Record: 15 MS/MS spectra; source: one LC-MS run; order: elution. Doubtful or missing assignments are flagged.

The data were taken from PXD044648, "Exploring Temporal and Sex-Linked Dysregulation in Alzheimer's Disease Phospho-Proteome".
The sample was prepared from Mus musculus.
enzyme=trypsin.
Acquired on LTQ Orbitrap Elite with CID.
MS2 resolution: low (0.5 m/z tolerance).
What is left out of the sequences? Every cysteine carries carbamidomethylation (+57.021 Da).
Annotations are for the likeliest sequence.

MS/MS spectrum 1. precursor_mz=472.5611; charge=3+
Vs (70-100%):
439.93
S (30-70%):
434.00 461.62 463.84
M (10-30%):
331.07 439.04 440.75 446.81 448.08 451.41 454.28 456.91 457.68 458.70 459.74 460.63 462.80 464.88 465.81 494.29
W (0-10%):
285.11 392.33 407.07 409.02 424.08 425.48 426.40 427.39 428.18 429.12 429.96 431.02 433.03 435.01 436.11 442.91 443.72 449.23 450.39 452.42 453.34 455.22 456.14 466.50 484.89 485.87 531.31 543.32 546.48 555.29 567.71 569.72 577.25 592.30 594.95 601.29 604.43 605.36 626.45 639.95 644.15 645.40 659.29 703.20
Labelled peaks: 331.07: y(3) +PSK; 604.43: y(12)++; 448.08: b(5); 494.29: b(11)-H3PO4++; 439.93: prec-H3PO4+++; 449.23: b(5) isotope
Proposed peptide: HAAPAPSAKSS(+79.97)PSK
Assignment confidence: 0.75
Lower-ranked matches: HAAPAPS(+79.97)AKSSPSK, 0.15; HAAPAPSAKS(+79.97)SPSK, 0.10
The doubt is over which residue is modified.

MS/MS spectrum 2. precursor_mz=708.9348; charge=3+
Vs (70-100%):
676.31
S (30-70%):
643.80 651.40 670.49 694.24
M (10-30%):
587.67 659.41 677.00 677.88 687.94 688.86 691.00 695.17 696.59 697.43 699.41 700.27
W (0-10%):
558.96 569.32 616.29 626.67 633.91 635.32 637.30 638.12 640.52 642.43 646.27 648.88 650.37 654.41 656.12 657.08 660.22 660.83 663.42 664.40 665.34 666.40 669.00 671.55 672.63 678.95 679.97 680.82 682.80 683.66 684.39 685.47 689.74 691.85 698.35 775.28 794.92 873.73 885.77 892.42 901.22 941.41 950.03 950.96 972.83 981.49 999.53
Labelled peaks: 646.27: y(6); 569.32: b(10)-H3PO4++; 676.31: prec-H3PO4+++
Proposed peptide: KPES(+79.97)SKDSS(+79.97)EDESGPEEK
Assignment confidence: 0.20
Lower-ranked matches: KPESS(+79.97)KDSS(+79.97)EDESGPEEK, 0.20; KPESSKDS(+79.97)S(+79.97)EDESGPEEK, 0.15; KPES(+79.97)SKDS(+79.97)SEDESGPEEK, 0.15
The doubt is over which residue is modified.

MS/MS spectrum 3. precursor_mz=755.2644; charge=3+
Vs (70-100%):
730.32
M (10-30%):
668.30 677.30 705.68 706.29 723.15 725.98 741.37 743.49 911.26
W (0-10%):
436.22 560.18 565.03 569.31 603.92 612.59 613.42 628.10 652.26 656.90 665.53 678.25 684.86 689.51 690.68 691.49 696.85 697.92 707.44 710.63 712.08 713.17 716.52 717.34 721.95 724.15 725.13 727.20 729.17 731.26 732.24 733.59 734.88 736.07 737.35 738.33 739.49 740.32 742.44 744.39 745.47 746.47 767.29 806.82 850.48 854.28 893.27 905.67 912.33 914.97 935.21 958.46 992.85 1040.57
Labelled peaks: 436.22: y(4); 652.26: y(6) +SE; 767.29: y(7) +D; 854.28: y(8) +S; 911.26: y(9) +G; 935.21: b(8); 705.68: b(13)++; 806.82: b(15)++ +SD; 668.30: b(12)-H2O++; 696.85: b(13)-H2O++; 740.32: b(14)-H2O++; 677.30: b(12)++ or b(6); 912.33: y(9) isotope
Proposed peptide: AEGHS(+79.97)DEESDSEGSDSESSSR
Assignment confidence: 0.60
Lower-ranked matches: AEGHSDEES(+79.97)DSEGSDSESSSR, 0.30; AEGHSDEESDS(+79.97)EGSDSESSSR, 0.10
The doubt is over which residue is modified.

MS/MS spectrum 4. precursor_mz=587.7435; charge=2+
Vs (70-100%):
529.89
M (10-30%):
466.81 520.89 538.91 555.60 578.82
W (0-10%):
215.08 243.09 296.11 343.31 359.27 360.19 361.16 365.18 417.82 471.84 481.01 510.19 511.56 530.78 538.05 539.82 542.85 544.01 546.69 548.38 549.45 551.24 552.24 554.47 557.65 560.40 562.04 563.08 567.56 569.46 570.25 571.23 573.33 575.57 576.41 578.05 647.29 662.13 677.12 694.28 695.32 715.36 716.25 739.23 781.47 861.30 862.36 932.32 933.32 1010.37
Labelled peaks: 343.31: y(3) +PVK; 510.19: y(4) +S(+79.97); 694.28: y(6) +PS; 861.30: y(7) +S(+79.97); 932.32: y(8) +A; 466.81: y(8)++; 578.05: b(5); 417.82: y(8)-H3PO4++; 296.11: b(3)-H2O; 538.91: prec-H3PO4++; 578.82: prec-H2O++; 695.32: y(6) isotope; 862.36: y(7) isotope; 933.32: y(8) isotope
Proposed peptide: EIAS(+79.97)PSS(+79.97)PVK
Assignment confidence: 0.95

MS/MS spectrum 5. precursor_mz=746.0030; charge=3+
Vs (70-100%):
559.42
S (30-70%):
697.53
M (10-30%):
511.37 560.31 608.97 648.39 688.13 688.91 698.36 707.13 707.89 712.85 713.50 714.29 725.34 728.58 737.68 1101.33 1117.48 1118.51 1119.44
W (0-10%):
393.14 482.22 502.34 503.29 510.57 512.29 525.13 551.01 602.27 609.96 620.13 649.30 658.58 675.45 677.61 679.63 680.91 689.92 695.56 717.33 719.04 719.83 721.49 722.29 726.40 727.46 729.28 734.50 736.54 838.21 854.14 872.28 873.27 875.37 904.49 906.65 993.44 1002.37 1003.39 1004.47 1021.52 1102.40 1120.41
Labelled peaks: 725.34: y(7); 1117.48: y(10) +PNT(+79.97); 559.42: y(10)++; 688.13: y(13)++ +SAV; 1119.44: b(10); 717.33: b(6)-NH3; 1021.52: b(10)-H3PO4; 1101.33: b(10)-H2O; 608.97: y(11)++ or b(11)++; 1003.39: b(9)-NH3 or y(9)-NH3; 713.50: prec-H3PO4+++; 726.40: y(7) isotope; 1102.40: b(10)-H2O isotope; 1118.51: y(10) isotope; 1120.41: b(10) isotope
Proposed peptide: EKS(+79.97)PPDQSAVPNT(+79.97)PPSTPVK
Assignment confidence: 0.75
Lower-ranked matches: EKSPPDQS(+79.97)AVPNT(+79.97)PPSTPVK, 0.05; EKS(+79.97)PPDQSAVPNTPPST(+79.97)PVK, 0.05
The doubt is over which residue is modified.

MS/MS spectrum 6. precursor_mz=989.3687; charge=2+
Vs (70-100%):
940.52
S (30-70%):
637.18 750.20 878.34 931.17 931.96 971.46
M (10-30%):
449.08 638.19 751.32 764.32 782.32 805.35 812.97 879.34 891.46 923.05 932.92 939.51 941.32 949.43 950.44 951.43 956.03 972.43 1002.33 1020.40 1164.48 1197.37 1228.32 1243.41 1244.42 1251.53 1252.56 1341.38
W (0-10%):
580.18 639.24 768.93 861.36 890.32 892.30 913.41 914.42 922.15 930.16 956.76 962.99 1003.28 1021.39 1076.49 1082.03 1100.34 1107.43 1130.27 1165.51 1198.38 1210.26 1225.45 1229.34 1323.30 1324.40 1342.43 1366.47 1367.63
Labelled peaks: 449.08: y(3) +CNR; 580.18: y(4) +M; 637.18: y(5) +G; 750.20: y(6) +L; 878.34: y(7) +Q; 949.43: y(8) +A; 1020.40: y(9) +A; 1107.43: y(10) +S; 1164.48: y(11) +G; 1251.53: y(12) +S; 1366.47: y(13) +D; 812.97: y(15)++ +EE; 1100.34: b(11); 1228.32: b(12) +Q; 1341.38: b(13) +L; 861.36: y(7)-NH3; 931.17: b(10)-H3PO4; 1002.33: b(11)-H3PO4; 1130.27: b(12)-H3PO4; 1210.26: b(12)-H2O; 1243.41: b(13)-H3PO4; 1324.40: b(13)-NH3; 930.16: a(9); 940.52: prec-H3PO4++; 638.19: y(5) isotope; 751.32: y(6) isotope; 879.34: y(7) isotope; 950.44: y(8) isotope; 1003.28: b(11)-H3PO4 isotope; 1021.39: y(9) isotope; 1165.51: y(11) isotope; 1229.34: b(12) isotope; 1244.42: b(13)-H3PO4 isotope; 1252.56: y(12) isotope; 1342.43: b(13) isotope; 1367.63: y(13) isotope
Proposed peptide: S(+79.97)GEEEDSGSAAQLGMCNR
Assignment confidence: 0.95
Lower-ranked matches: SGEEEDS(+79.97)GSAAQLGMCNR, 0.05
The doubt is over which residue is modified.
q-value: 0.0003

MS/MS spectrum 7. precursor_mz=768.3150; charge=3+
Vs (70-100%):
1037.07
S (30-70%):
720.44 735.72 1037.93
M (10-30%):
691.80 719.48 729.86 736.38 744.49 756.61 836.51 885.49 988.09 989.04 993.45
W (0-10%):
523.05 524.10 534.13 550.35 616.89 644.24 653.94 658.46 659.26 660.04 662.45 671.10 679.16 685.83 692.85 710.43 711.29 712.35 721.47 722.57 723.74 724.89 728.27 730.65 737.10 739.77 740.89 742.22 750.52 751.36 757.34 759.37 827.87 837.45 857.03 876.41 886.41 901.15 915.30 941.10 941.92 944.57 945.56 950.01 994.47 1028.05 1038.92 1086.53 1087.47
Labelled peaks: 720.44: y(7); 658.46: y(12)++; 885.49: y(16)++; 993.45: y(18)++ +SE; 1037.07: y(19)++ +S; 691.80: y(19)+++; 534.13: b(5); 836.51: y(16)-H3PO4++; 988.09: y(19)-H3PO4++ or b(9); 735.72: prec-H3PO4+++; 721.47: y(7) isotope
Proposed peptide: MVSSEGS(+79.97)TESEHLEGMEAGQK
Assignment confidence: 0.55
Lower-ranked matches: MVSSEGSTES(+79.97)EHLEGMEAGQK, 0.30; MVSSEGST(+79.97)ESEHLEGMEAGQK, 0.15
The doubt is over which residue is modified.

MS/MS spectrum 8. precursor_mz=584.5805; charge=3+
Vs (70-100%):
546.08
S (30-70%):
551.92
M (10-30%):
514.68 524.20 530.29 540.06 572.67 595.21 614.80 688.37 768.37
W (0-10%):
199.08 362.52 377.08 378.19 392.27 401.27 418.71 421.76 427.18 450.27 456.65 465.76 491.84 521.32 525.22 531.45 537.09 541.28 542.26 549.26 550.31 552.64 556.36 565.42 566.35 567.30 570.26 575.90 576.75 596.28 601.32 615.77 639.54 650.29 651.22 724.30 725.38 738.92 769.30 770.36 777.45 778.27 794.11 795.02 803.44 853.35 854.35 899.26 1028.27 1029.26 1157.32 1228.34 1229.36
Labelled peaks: 377.08: y(3) +TEK; 524.20: y(4) +F; 595.21: y(5) +A; 724.30: y(6) +E; 853.35: y(7) +E; 427.18: y(7)++; 491.84: y(8)++ +E; 556.36: y(9)++ +E; 777.45: y(13)++; 199.08: b(2) +VV; 899.26: b(8); 450.27: b(8)++; 1028.27: b(9) +E; 514.68: b(9)++; 1157.32: b(10) +E; 1228.34: b(11) +A; 614.80: b(11)++; 688.37: b(12)++ +F; 738.92: b(13)++ +T; 768.37: y(13)-H2O++; 465.76: b(9)-H3PO4++; 530.29: b(10)-H3PO4++; 570.26: b(10)-H2O++; 551.92: prec-H3PO4+++; 378.19: y(3) isotope; 525.22: y(4) isotope; 596.28: y(5) isotope; 725.38: y(6) isotope; 1029.26: b(9) isotope; 1229.36: b(11) isotope
Proposed peptide: VVS(+79.97)STSEEEEAFTEK
Assignment confidence: 0.55
Lower-ranked matches: VVSS(+79.97)TSEEEEAFTEK, 0.40
The doubt is over which residue is modified.

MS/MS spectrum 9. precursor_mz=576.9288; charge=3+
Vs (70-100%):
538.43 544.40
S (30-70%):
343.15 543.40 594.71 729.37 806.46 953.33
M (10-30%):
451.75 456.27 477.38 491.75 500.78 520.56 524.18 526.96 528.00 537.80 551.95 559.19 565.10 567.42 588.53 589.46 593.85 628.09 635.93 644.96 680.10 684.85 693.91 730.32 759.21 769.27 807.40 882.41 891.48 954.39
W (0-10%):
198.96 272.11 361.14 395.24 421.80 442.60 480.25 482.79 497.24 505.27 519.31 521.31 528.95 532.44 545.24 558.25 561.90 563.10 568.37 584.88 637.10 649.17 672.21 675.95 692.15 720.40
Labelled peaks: 272.11: y(2) +PR; 343.15: y(3) +A; 456.27: y(4) +L; 543.40: y(5) +S; 421.80: y(8)++ +LGE; 500.78: b(8)++; 593.85: b(10)++ +GE; 693.91: b(12)++ +SL; 505.27: b(4)-NH3; 395.24: b(7)-H3PO4++; 451.75: b(8)-H3PO4++; 480.25: b(9)-H3PO4++; 584.88: b(10)-H2O++; 588.53: b(11)-H3PO4++; 644.96: b(12)-H3PO4++; 720.40: b(13)-H2O++; 672.21: y(6) or b(5)-NH3; 729.37: y(7) or b(13)++; 544.40: prec-H3PO4+++
Proposed peptide: TRS(+79.97)PS(+79.97)PTLGESLAPR
Assignment confidence: 0.75
Lower-ranked matches: T(+79.97)RSPS(+79.97)PTLGESLAPR, 0.10; T(+79.97)RS(+79.97)PSPTLGESLAPR, 0.05
The doubt is over which residue is modified.

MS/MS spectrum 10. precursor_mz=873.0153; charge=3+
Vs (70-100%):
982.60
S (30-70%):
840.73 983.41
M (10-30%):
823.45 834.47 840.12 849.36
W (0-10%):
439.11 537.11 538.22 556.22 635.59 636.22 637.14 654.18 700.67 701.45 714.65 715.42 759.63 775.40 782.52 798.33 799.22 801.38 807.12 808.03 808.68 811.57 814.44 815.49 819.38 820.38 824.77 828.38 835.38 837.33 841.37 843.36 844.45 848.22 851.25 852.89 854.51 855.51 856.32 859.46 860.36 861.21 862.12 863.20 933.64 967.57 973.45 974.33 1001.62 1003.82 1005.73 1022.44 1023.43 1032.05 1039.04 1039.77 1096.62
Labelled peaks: 982.60: y(17)++; 654.18: b(5); 1022.44: b(9); 636.22: b(5)-H2O; 840.73: prec-H3PO4+++; 637.14: b(5)-H2O isotope; 1023.43: b(9) isotope
Proposed peptide: (+42.01)-S(+79.97)EDTVPEAAS(+79.97)PPPSQGQHYFDR
Assignment confidence: 0.70
Lower-ranked matches: (+42.01)-S(+79.97)EDTVPEAASPPPS(+79.97)QGQHYFDR, 0.15
The doubt is over which residue is modified.

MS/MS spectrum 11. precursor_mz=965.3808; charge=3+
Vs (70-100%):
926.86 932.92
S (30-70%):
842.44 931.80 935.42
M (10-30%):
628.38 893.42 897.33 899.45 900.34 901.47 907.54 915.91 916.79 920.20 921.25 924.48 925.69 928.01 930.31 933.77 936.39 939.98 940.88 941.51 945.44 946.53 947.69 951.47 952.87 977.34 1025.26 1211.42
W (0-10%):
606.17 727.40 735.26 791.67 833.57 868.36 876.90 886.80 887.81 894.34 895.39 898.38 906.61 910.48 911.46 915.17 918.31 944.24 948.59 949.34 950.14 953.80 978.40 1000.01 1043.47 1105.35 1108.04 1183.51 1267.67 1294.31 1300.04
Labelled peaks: 606.17: y(6); 735.26: y(7) +E; 920.20: y(9) +GQ; 977.34: y(10) +G; 1105.35: y(11) +Q; 727.40: y(14)++ +NSF; 791.67: y(15)++ +E; 842.44: y(16)++ +T; 935.42: y(17)++ +W; 1000.01: y(18)++ +E; 1043.47: y(19)++ +S; 1108.04: y(20)++ +E; 1025.26: b(9); 1211.42: b(10) +W; 833.57: y(16)-H2O++; 910.48: b(16)-H3PO4++; 932.92: prec-H3PO4+++; 978.40: y(10) isotope
Proposed peptide: AVNVS(+79.97)EESEWTENSFQGGQEDGGDDK
Assignment confidence: 0.85
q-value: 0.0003

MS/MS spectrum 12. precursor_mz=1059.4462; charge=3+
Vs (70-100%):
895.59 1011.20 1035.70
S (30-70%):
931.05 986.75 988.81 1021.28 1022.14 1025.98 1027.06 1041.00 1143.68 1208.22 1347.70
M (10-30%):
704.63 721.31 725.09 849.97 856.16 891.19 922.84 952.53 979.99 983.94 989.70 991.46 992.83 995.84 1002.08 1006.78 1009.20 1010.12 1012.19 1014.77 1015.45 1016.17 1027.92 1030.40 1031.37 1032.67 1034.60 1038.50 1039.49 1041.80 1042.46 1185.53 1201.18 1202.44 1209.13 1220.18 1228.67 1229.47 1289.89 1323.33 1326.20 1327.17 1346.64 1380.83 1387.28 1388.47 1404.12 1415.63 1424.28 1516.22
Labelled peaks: 721.31: y(7); 1042.46: y(10) +TGY; 725.09: y(14)++; 895.59: y(17)++ +PED; 931.05: y(18)++ +A; 988.81: y(19)++ +D; 1143.68: y(21)++ +FY; 1208.22: y(22)++ +E; 1323.33: y(24)++ +TE; 1380.83: y(25)++ +D; 1424.28: y(26)++ +S; 891.19: b(8); 1038.50: b(9) +F; 1039.49: b(18)++; 1228.67: b(22)++; 1021.28: y(20)-H3PO4++; 1027.06: prec-H3PO4+++
Proposed peptide: (+42.01)-ASESDTEEFYDAPEDVHLGTGYPVGS(+79.97)PGK
Assignment confidence: 0.90
Lower-ranked matches: (+42.01)-ASESDTEEFYDAPEDVHLGTGY(+79.97)PVGSPGK, 0.05
The doubt is over which residue is modified.
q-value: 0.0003

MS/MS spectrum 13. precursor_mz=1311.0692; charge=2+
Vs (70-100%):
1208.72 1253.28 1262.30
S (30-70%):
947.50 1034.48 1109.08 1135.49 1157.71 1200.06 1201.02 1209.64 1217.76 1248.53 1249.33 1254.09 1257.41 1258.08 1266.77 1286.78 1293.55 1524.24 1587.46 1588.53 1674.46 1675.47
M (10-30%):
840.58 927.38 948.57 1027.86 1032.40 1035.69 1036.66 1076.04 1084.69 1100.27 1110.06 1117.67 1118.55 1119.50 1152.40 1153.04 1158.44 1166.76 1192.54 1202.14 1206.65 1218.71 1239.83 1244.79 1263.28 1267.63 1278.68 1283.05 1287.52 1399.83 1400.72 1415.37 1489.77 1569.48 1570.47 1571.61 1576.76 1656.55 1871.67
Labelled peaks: 947.50: y(9); 1034.48: y(10) +S; 1135.49: y(11) +T; 1206.65: y(12) +A; 1032.40: b(9); 1119.50: b(10) +S; 1415.37: b(12) +S(+79.97)E; 1587.46: b(14) +AT; 1674.46: b(15) +S; 1569.48: b(14)-H2O; 1656.55: b(15)-H2O; 1217.76: b(23)-H3PO4++; 1262.30: prec-H3PO4++; 948.57: y(9) isotope; 1588.53: b(14) isotope; 1675.47: b(15) isotope
Proposed peptide: DKEETEGNESS(+79.97)EATSPVNAIYSLA
Assignment confidence: 0.60
Lower-ranked matches: DKEETEGNES(+79.97)SEATSPVNAIYSLA, 0.25
The doubt is over which residue is modified.

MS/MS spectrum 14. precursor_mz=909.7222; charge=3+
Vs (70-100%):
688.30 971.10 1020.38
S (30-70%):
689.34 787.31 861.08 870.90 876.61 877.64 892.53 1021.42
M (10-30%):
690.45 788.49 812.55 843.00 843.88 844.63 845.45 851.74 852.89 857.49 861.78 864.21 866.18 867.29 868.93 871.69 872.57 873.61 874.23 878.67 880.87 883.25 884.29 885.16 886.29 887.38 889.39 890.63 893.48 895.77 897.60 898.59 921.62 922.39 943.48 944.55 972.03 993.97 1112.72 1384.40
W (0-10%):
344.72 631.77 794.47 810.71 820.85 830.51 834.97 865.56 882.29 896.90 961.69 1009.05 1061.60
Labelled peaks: 688.30: y(6); 344.72: y(6)++; 787.31: y(7) +V; 886.29: y(8) +V; 943.48: y(9) +G; 1009.05: y(18)++; 1384.40: b(11); 892.53: b(15)++; 971.10: b(17)++ +GV; 1020.38: b(18)++ +V; 843.88: b(15)-H3PO4++; 921.62: b(16)++ or b(17)-H3PO4++; 876.61: prec-H3PO4+++; 689.34: y(6) isotope; 788.49: y(7) isotope; 887.38: y(8) isotope; 944.55: y(9) isotope
Proposed peptide: ISDS(+79.97)DIS(+79.97)DYEVDDGIGVVPPVGYR
Assignment confidence: 0.25
Lower-ranked matches: IS(+79.97)DSDIS(+79.97)DYEVDDGIGVVPPVGYR, 0.25; ISDS(+79.97)DISDY(+79.97)EVDDGIGVVPPVGYR, 0.10; IS(+79.97)DSDISDY(+79.97)EVDDGIGVVPPVGYR, 0.10
The doubt is over which residue is modified.

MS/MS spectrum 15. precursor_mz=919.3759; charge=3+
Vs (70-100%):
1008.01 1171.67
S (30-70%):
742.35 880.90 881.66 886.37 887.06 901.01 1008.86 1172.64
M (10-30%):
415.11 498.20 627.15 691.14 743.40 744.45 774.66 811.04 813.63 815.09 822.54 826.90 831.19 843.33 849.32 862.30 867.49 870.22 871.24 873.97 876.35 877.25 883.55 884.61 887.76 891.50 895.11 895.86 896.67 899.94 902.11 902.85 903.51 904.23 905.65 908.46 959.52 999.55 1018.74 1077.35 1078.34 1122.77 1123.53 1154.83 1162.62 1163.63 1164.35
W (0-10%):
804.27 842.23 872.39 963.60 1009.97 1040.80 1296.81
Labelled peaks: 498.20: y(4); 627.15: y(5) +E; 843.33: y(7) +SE; 1077.35: y(9) +SF; 876.35: y(15)++; 1008.01: y(17)++ +S(+79.97)P; 1171.67: y(20)++ +PMV; 415.11: b(3) +DLW; 742.35: b(6) +PMV; 908.46: b(8)-H3PO4 or b(16)-H3PO4++; 886.37: prec-H3PO4+++; 743.40: b(6) isotope
Proposed peptide: DLWPMVS(+79.97)PEDTQSLSFSEES(+79.97)PSK
Assignment confidence: 0.55
Lower-ranked matches: DLWPMVSPEDTQS(+79.97)LSFSEES(+79.97)PSK, 0.15; DLWPMVS(+79.97)PEDTQSLSFSEESPS(+79.97)K, 0.05; DLWPMVSPEDT(+79.97)QSLSFSEES(+79.97)PSK, 0.05
The doubt is over which residue is modified.